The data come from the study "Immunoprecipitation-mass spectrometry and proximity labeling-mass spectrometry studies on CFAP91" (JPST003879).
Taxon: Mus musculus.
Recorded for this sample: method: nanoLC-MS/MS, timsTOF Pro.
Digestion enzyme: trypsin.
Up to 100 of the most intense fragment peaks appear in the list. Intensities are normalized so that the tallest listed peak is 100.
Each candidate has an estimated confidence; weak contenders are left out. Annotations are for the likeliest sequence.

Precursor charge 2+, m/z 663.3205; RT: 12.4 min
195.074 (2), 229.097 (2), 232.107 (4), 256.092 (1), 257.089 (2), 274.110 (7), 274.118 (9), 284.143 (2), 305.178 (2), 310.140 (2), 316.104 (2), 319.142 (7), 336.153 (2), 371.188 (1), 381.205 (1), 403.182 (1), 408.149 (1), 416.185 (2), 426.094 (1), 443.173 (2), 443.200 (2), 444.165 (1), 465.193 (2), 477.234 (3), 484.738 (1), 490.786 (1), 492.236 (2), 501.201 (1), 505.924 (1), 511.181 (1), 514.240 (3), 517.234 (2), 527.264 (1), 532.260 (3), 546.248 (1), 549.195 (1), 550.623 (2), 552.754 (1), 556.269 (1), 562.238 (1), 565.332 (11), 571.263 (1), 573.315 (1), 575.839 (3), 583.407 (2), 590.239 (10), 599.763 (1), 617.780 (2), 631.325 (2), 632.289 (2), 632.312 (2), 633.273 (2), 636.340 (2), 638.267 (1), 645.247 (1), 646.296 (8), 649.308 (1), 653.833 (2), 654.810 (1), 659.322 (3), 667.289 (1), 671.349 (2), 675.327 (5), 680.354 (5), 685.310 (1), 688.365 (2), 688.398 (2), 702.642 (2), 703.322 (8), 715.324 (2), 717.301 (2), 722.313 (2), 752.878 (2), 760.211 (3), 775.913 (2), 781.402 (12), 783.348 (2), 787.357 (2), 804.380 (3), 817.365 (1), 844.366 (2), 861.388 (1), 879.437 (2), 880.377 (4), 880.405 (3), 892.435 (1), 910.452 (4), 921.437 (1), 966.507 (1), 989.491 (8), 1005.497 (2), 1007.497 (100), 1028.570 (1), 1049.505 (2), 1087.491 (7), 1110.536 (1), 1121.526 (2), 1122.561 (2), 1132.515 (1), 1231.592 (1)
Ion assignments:
y3	305.178
b2	319.142
b3	416.185
int PETD	443.173
int TDFL	477.234
y10-NH3^2	552.754
y5	565.332
int PETDF	590.239
b5	646.296
prec-NH3^2	654.810
y6	680.354
int PETDFL	703.322
y7	781.402
y8-H2O	892.435
y8	910.452
y9-H2O	989.491
y9	1007.497
y10	1121.526
Candidates:
* (+57.02)-FNPETDFLTGK	very likely
Mods: carbamidomethylation on the N-terminus; Calculated monoisotopic mass: 1324.6299 Da; Mass error: -2.6 ppm; Matched intensity: 53%; Bond coverage: 7 of 10; Species: Mus musculus; Stretches of unproven order: F7-L8, T9-K11